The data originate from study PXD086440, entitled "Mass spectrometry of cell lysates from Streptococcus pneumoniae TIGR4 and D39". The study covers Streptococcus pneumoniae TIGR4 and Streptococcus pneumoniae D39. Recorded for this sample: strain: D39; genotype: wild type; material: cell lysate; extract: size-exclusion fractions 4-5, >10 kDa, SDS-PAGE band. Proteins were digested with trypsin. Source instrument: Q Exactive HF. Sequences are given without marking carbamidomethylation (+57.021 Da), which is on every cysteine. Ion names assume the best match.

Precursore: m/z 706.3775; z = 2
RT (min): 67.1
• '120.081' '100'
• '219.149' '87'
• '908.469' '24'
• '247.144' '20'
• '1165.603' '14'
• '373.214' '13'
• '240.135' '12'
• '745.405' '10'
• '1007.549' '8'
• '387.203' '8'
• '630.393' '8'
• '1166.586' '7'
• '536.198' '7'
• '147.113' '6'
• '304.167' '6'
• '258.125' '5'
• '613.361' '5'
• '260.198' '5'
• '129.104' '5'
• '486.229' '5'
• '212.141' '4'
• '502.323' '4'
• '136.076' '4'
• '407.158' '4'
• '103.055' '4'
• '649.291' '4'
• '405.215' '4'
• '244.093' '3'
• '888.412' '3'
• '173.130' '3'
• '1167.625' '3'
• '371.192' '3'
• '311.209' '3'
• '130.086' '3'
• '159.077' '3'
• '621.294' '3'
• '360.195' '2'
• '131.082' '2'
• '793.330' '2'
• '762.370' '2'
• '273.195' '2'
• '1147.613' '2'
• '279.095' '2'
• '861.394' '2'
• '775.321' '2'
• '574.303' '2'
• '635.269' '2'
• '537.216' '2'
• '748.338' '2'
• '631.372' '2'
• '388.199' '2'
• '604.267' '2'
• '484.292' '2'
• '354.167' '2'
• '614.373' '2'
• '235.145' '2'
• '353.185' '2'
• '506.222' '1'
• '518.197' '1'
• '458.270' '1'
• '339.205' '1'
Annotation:
147.113	y1 +K
260.198	y2 +L
502.323	y4 +EL
630.393	y5 +Q
745.405	y6 +D
373.214	y6^2
908.469	y7 +Y
1007.549	y8 +V
1165.603	y10 +GT
247.144	b2 +FV
304.167	b3 +G
405.215	b4 +T
129.104	y1-18
130.086	y1-17
613.361	y5-17
1147.613	y10-18
574.303	y10-18^2
387.203	b4-18
219.149	a2
131.082	GT-28 internal
159.077	GT internal
244.093	DQ internal
353.185	QEL-18 internal
371.192	QEL internal
407.158	YDQ internal
506.222	VYDQ internal
536.198	YDQE internal
120.081	immonium F
136.076	immonium Y
Top candidate: FVGTVYDQELLK
ID confidence: 0.99
Modified residues: none; Formula: C66H102N14O20; Explained intensity: 79%; Protein: Cps2T (cps2T, Q9ZII4); Species: Streptococcus pneumoniae; Measured neutral mass: 1410.740 Da